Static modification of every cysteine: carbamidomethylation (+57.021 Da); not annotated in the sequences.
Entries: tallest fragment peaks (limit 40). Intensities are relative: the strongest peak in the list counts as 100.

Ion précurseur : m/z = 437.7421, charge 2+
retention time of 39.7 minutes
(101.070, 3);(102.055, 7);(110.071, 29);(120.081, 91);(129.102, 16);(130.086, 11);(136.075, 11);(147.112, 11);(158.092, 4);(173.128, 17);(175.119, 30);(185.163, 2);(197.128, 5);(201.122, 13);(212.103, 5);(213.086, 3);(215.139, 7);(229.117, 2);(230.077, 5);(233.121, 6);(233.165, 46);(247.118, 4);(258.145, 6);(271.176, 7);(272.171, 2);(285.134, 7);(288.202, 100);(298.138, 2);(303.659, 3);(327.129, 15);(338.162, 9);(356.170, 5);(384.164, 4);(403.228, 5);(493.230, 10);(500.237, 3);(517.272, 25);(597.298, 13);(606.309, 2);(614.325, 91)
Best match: FIPNDIR
Conf.: high
Other candidates: nothing close
Theoretical neutral mass: 873.4709 Da; Cleavages seen: 5 of 6; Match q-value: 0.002; Order not fixed by the main ion series: F1-I2
Ion assignments: 120.081 -> Imm-F, 158.092 -> y1-NH3, 175.119 -> y1, 201.122 -> internal DI-CO, 212.103 -> internal PN, 229.117 -> internal DI, 230.077 -> internal ND, 233.165 -> a2, 271.176 -> y2-NH3, 288.202 -> y2, 327.129 -> internal PND, 403.228 -> y3, 517.272 -> y4, 597.298 -> y5-NH3, 614.325 -> y5

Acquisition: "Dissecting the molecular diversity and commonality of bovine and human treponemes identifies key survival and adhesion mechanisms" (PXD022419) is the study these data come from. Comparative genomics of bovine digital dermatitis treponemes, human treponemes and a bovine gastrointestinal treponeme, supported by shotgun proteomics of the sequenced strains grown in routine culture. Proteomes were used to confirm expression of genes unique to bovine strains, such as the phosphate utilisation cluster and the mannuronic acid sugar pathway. Conditions of this sample: material: cell pellet. Cleavage enzyme: trypsin. Measured on Q Exactive.